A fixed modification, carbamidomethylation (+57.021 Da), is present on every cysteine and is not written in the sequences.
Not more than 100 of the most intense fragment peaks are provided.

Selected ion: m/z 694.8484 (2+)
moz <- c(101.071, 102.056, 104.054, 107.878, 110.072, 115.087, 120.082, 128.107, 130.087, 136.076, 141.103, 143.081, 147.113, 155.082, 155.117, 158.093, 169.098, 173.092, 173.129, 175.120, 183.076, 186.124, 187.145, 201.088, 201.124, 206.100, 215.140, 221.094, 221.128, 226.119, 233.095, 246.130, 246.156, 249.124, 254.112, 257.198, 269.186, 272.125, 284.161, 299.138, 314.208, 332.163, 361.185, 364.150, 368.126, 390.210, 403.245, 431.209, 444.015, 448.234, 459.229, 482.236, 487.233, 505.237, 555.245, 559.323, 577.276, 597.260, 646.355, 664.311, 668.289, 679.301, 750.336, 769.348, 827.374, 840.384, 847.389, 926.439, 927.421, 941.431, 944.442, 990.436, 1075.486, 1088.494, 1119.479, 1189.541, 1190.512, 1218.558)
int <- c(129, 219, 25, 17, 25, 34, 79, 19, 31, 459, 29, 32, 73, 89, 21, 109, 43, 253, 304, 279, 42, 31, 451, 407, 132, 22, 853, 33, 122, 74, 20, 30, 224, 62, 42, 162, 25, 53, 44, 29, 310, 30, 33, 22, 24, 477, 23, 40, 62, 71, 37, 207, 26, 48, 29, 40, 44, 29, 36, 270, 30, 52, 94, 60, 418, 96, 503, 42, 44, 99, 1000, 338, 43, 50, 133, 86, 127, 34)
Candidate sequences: {"TLVMPPASSN[Deamidated]GTGR": "99%"}
Modifications: deamidation on N10
Monoisotopic mass: 1387.6766 Da
Precursor mass error: +4.1 ppm
Intensity explained: 43%
Protein: DUF1565 domain-containing protein (HMPREF9195_00873, A0AA87NR68)
Protein positions: 100-113
Order not shown by the fragments: T1-L2, G11-G13
Ion assignments: [(104.054, "immonium M"), (141.103, "int PA-CO"), (158.093, "y(1)-NH3"), (169.098, "int PA"), (175.120, "y(1)"), (187.145, "a(2)"), (215.140, "b(2)"), (314.208, "b(3)"), (390.210, "y(4)"), (505.237, "y(5)"), (555.245, "int PPASSN[Deamidated]"), (679.301, "y(7)"), (750.336, "y(8)"), (847.389, "y(9)"), (926.439, "y(10)-H2O"), (927.421, "y(10)-NH3"), (944.442, "y(10)"), (1075.486, "y(11)")]

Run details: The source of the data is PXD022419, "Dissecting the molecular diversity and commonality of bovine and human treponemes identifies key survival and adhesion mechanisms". Sample conditions: material: cell pellet. The digesting enzyme was trypsin. For these measurements the instrument was Q Exactive.